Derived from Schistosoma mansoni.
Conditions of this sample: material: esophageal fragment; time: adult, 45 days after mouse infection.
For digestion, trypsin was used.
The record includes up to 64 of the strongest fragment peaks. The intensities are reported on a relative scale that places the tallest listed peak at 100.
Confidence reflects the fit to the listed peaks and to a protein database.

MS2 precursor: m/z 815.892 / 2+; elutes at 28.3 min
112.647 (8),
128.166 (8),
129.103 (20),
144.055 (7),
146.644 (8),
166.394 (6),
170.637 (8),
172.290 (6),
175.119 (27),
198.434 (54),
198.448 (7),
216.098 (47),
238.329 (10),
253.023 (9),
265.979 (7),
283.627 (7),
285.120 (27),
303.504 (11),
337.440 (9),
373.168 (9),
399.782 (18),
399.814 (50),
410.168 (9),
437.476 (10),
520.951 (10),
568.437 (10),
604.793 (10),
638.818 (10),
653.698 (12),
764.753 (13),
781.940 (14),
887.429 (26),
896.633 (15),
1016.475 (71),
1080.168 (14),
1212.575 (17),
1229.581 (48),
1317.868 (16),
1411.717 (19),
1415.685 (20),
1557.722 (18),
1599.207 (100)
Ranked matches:
#1 SQSVNVENNQELNR (0.90)
Calculated monoisotopic mass: 1629.7707 Da
Explained intensity: 34%
Neutral mass: 1629.769 Da
Stretches of unproven order: S1-Q2, S3-V4, N5-V6, N8-N13
Fragment assignments:
175.119 → y1
887.429 → y7
1016.475 → y8
1229.581 → y10
1415.685 → y12
216.098 → b2
1212.575 → y10-17
285.120 → b3-18